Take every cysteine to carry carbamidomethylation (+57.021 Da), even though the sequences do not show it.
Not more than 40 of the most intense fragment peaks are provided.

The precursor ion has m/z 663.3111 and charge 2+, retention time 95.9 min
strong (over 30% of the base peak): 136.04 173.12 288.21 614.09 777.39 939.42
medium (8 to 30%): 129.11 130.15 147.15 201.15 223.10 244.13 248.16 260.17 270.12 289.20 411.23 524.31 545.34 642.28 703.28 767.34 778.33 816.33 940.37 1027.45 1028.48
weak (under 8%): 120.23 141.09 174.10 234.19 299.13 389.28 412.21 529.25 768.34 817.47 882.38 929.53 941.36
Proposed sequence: SLSYYS[+79.9663]PTISK
Reliability: near certain
Alternative assignments: nothing close
Formula: C57H89N12O22P; Precursor mass error: +9.4 ppm; Species: Saccharomyces cerevisiae; Measured neutral mass: 1324.608 Da; Order taken from the database: S1-L2, Y4-S6, P7-I9
Fragment matches:
129.11: y1-H2O
136.04: Y immonium
147.15: y1
173.12: a2
201.15: b2
234.19: y2
260.17: a3
270.12: b3-H2O
288.21: b3
389.28: y7-H3PO4(2+)
545.34: y5
614.09: parent-H3PO4(2+)
777.39: y7-H3PO4
778.33: y7-H3PO4 13C
1027.45: y9-H3PO4
1028.48: y9-H3PO4 13C

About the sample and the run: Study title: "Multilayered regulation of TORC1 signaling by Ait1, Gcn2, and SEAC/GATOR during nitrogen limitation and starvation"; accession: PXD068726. Sampled organism(s): Saccharomyces cerevisiae. enzyme=trypsin. The data come from Orbitrap Fusion Lumos. Fragment m/z values are accurate only to about 0.5.